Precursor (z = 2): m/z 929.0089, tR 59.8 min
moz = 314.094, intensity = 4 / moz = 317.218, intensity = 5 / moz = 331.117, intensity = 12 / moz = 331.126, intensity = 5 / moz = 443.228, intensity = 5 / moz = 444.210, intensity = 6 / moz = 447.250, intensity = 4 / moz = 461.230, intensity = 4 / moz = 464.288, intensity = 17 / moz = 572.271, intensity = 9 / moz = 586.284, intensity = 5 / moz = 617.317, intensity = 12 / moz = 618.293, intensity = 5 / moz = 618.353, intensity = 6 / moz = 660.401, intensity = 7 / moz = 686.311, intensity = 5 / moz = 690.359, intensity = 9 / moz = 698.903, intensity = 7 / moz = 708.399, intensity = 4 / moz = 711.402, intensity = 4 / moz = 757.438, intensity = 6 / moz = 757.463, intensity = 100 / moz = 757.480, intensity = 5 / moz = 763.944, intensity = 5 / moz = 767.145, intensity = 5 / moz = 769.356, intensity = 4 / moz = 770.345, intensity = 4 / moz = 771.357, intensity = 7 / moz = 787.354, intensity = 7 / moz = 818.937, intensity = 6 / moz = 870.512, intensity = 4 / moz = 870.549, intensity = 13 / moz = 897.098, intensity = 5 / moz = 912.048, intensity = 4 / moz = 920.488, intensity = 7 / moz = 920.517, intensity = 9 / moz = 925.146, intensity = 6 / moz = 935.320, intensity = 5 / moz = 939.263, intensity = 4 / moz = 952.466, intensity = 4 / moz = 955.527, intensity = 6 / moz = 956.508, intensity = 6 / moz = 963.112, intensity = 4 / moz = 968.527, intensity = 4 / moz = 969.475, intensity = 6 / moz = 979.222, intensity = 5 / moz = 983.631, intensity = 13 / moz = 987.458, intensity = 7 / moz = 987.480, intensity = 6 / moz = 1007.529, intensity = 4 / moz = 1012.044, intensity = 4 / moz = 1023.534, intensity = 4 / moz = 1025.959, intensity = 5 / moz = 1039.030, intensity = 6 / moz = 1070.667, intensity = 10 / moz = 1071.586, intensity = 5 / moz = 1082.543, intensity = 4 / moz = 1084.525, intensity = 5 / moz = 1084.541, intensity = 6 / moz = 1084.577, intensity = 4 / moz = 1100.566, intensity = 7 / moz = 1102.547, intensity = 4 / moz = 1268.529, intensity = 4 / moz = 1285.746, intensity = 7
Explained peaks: 317.22 is y(3); 464.29 is y(4); 660.40 is y(6); 757.46 is y(7); 870.55 is y(8); 983.63 is y(9); 1070.67 is y(10); 1285.75 is y(12); 763.94 is y(14)^2; 331.13 is b(3); 444.21 is b(4); 572.27 is b(5); 686.31 is b(6); 787.35 is b(7); 987.48 is b(9); 1100.57 is b(10); 698.90 is y(13)-NH3^2; 314.09 is b(3)-NH3; 769.36 is b(7)-H2O; 770.35 is b(7)-NH3; 969.48 is b(9)-H2O; 1082.54 is b(10)-H2O; 920.49 is precursor-NH3^2
Likeliest peptide: SNELQNTSIIPPVFLGK
Certainty: firm
Modifications: none; Intensity explained: 54%; Bonds covered: 11 of 16; Order not fixed by the main ion series: S1-E3, P12-V13, L15-K17

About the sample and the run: Species sampled: Candidatus Lokiarchaeum ossiferum. Conditions of this sample: material: formaldehyde-crosslinked cell lysate; treatment: anti-Lokiactin antibody pull-down; extract: immunoprecipitation, on-bead digest. The digesting enzyme was trypsin. MS instrument: timsTOF HT.